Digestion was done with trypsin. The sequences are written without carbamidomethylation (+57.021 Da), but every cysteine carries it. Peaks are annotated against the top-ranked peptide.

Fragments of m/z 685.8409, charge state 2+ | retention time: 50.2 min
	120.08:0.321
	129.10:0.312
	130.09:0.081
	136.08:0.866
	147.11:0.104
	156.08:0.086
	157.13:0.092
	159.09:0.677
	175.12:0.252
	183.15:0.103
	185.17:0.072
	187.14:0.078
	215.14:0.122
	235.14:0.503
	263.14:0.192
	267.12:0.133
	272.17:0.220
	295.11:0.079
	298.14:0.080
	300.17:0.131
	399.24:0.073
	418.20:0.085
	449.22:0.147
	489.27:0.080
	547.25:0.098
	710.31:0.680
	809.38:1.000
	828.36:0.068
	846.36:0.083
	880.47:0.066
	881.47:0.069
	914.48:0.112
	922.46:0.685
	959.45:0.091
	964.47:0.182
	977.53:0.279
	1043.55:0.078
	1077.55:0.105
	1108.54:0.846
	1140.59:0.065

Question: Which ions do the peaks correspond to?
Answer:
175.12  y1 +R
418.20  y3 +QD
547.25  y4 +E
710.31  y5 +Y
809.38  y6 +V
922.46  y7 +L
1108.54  y8 +W
263.14  b2 +YV
449.22  b3 +W
235.14  a2
272.17  WL-CO internal
300.17  WL internal
399.24  VWL internal
136.08  imm(Y)
159.09  imm(W)

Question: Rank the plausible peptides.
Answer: YVWLVYEQDR
Confidence: confident